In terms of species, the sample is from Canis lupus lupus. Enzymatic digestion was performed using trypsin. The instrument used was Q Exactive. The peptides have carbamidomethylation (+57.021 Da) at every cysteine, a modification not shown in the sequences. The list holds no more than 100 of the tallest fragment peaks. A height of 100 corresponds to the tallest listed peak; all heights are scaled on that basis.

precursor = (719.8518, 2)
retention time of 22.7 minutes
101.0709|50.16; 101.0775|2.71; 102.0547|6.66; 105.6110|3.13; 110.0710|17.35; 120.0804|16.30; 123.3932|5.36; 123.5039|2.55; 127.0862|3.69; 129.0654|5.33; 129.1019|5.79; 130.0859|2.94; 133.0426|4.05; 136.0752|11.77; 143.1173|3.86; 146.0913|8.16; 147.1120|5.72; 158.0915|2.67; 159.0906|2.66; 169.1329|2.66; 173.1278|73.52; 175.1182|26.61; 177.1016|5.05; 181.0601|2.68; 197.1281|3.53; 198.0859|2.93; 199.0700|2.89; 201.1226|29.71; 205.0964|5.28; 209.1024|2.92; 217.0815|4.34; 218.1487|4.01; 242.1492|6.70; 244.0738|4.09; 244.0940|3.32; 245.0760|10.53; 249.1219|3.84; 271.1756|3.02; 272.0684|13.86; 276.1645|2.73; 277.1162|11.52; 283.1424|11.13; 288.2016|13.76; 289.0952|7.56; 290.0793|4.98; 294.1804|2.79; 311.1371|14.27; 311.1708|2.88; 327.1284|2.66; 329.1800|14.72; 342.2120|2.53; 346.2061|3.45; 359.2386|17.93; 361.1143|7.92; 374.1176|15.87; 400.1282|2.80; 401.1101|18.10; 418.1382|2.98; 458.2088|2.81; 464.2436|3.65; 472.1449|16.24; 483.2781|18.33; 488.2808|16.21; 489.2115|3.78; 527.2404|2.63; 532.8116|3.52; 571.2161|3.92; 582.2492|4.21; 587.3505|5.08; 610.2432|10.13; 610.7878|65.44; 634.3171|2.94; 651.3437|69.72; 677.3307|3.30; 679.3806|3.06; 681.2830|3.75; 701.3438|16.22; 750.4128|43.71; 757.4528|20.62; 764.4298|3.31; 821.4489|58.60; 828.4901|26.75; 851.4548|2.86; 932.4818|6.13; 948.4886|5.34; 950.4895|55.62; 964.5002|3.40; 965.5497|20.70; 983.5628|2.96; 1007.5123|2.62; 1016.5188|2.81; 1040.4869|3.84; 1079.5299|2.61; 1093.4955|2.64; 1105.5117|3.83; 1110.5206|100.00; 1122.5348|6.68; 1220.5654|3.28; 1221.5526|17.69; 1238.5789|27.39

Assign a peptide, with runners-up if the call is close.
SLQCEAVYEALR [firm, 99%]

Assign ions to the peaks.
  101.0709 immonium Q
  102.0547 immonium E
  133.0426 immonium C(cam)
  136.0752 immonium Y
  158.0915 y1-NH3+
  173.1278 a2+
  175.1182 y1+
  201.1226 b2+
  242.1492 internal-LQ
  271.1756 y2-NH3+
  272.0684 internal-CE-H2O
  288.2016 y2+
  289.0952 internal-QC
  290.0793 internal-CE
  311.1708 b3-H2O+
  329.1800 b3+
  342.2120 y3-NH3+
  359.2386 y3+
  361.1143 internal-CEA
  400.1282 internal-QCE-H2O
  418.1382 internal-QCE
  488.2808 y4+
  489.2115 b4+
  610.7878 y10-H2O++
  634.3171 y5-NH3+
  651.3437 y5+
  750.4128 y6+
  821.4489 y7+
  932.4818 y8-H2O+
  950.4895 y8+
  1093.4955 y9-NH3+
  1110.5206 y9+
  1220.5654 y10-H2O+
  1221.5526 y10-NH3+
  1238.5789 y10+

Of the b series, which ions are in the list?
b2, b3 and b4.

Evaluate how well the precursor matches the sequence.
The m/z calculates to 719.8534, so the error is -2.2 ppm.